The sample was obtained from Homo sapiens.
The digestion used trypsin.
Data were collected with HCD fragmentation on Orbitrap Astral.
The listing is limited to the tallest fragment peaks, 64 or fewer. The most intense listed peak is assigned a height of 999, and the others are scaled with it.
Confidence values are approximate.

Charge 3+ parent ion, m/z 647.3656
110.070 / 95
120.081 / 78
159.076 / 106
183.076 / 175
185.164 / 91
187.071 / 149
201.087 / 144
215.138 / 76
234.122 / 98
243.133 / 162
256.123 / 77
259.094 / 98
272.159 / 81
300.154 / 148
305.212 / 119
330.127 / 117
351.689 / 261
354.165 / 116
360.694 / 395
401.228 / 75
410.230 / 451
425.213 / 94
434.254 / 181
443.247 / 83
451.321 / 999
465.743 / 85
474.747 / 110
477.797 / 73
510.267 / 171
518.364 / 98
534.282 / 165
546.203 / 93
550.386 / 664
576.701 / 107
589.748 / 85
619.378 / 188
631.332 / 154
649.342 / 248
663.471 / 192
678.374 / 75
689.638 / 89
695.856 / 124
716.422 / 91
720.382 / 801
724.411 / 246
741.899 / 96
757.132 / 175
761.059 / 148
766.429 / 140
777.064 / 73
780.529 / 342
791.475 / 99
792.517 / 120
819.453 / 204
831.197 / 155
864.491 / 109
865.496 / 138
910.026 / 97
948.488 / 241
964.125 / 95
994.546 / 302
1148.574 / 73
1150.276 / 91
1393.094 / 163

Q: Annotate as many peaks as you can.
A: 451.321: y1 | 550.386: y2 | 663.471: y3 | 792.517: y4 | 434.254: b1 | 649.342: b4 | 720.382: b5 | 819.453: b6 | 948.488: b7 | 1148.574: b9 | 631.332: b4-18 | 300.154: int. AVE | 330.127: int. EAE | 305.212: tag ion

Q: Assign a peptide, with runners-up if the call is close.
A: [+304.2071]-EAGSAVEAEELVK[+304.2071] (very strong)